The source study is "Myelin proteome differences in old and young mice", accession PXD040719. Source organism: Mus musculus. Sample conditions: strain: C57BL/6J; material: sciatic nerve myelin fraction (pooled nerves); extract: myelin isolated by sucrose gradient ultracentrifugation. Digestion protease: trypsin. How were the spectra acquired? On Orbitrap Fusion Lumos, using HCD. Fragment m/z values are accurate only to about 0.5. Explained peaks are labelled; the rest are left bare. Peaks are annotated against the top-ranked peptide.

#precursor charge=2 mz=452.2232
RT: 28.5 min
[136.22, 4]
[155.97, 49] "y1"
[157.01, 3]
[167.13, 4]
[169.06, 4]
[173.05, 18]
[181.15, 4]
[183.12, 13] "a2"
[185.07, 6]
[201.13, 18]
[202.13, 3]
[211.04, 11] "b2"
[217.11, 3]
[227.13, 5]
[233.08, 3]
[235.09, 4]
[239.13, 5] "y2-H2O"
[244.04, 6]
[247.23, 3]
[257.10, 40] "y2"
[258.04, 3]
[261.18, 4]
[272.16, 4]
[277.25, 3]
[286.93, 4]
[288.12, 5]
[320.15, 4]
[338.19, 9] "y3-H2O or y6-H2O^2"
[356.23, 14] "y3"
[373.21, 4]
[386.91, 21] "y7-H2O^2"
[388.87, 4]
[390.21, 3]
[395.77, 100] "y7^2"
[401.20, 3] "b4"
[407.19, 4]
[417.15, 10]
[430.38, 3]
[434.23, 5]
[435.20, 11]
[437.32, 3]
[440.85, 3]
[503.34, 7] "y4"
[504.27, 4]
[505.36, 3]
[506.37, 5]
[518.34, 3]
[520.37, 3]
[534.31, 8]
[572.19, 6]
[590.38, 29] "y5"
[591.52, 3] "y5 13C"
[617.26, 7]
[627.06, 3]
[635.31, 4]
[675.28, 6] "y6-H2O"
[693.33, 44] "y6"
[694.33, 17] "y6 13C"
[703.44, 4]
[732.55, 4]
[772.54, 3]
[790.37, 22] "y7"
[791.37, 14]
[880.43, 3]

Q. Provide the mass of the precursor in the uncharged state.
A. From (m/z − 1.00728) × 2 we get 902.432 Da.

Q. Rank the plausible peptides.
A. LPCSFVTH
Estimated confidence: 99%